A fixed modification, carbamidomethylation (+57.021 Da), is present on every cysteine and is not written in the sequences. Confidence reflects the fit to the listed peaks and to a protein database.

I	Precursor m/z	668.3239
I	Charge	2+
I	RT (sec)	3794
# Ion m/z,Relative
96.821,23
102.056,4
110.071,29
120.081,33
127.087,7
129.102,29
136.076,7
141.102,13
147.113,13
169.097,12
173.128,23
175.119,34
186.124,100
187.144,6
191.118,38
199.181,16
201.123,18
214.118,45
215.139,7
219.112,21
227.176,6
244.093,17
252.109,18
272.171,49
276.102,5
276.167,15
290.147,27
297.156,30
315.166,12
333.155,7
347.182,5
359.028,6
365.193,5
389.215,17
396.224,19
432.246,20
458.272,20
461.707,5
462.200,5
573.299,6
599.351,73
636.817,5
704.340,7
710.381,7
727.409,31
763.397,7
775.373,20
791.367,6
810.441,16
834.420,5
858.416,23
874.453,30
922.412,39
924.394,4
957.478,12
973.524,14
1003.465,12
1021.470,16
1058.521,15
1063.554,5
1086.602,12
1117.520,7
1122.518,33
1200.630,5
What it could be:
  NVTVM[Oxidation]AMDSVPR (prob. 98%)
Monoisotopic mass: 1334.6323 Da
Matched intensity: 42%
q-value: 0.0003
Protein match: NAD(P) transhydrogenase subunit alpha (pntA, P07001)
Organism: Escherichia coli
Observed mass: 1334.633 Da
Order taken from the database: N1-V2, S9-V10
Peaks accounted for: 175.119 y1+ | 186.124 a2+ | 214.118 b2+ | 272.171 y2+ | 297.156 b3-H2O+ | 315.166 b3+ | 396.224 b4-H2O+ | 458.272 y4+ | 461.707 y8++ | 573.299 y5+ | 704.340 y6+ | 775.373 y7+ | 858.416 y8-CH4SO+ | 922.412 y8+ | 957.478 y9-CH4SO+ | 1003.465 y9-H2O+ | 1021.470 y9+ | 1058.521 y10-CH4SO+ | 1122.518 y10+

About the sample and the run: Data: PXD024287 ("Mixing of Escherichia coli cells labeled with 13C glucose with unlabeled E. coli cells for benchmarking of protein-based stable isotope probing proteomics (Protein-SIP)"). This one is from Escherichia coli. Sample conditions: strain: K-12; material: cell pellet; medium: M9 minimal medium with glucose. The sample was digested using trypsin. MS instrument: Q Exactive Plus | fragmentation: HCD.